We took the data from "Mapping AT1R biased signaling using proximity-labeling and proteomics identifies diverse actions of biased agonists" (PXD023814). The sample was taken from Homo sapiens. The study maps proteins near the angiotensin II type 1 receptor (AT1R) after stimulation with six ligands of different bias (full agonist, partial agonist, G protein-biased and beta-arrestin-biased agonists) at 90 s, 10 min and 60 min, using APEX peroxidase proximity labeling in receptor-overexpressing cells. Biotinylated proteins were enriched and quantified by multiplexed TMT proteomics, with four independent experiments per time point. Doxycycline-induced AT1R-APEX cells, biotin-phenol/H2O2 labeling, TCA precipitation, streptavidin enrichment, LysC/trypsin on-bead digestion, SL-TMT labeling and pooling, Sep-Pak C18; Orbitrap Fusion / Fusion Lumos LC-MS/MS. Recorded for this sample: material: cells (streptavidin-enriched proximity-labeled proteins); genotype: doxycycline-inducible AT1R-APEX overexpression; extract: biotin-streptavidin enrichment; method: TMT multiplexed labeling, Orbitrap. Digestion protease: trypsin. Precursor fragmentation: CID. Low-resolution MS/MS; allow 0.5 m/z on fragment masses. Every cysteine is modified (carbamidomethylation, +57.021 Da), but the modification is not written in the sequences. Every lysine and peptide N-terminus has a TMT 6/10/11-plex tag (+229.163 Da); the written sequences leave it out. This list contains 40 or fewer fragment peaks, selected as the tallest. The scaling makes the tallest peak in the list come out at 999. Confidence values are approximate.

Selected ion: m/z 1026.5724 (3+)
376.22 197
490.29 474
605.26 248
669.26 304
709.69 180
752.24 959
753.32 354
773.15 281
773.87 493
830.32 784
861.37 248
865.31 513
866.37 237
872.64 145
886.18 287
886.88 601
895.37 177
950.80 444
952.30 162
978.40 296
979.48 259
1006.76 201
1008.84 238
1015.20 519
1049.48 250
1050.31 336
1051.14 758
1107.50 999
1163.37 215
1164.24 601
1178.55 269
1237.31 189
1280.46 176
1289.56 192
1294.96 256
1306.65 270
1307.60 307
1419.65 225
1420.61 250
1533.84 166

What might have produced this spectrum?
{"PNLDLLEQQHQLIQEALIFDNK": 0.99}

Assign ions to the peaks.
b17++ 1107.50, y4 752.24, b12++ 830.32, b13++ 886.88, b15++ 1015.20, y5 865.31, b11++ 773.87, y2 490.29, b14++ 950.80, y4 isotope 753.32, b16++ 1050.31, b4 669.26, y6 978.40, y9 1306.65, y8 1178.55, b20++ 1294.96, y10 isotope 1420.61, y7 1049.48, y3 605.26, y5 isotope 866.37, y10 1419.65, b18++ 1163.37, y1 376.22, y9-NH3 1289.56, b19++ 1237.31, b10++ 709.69, b6 895.37, b9 1280.46

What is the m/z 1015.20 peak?
The annotation at m/z 1015.20 is b15++, which stands for the first 15 residues (PNLDLLEQQHQLIQE), charge 2+.

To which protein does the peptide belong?
Alpha-actinin-4 (ACTN4, O43707), residues 702 to 723.

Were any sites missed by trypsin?
The peptide contains none.

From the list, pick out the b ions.
b4, b6, b9, b10, b11, b12, b13, b14, b15, b16, b17, b18, b19 and b20.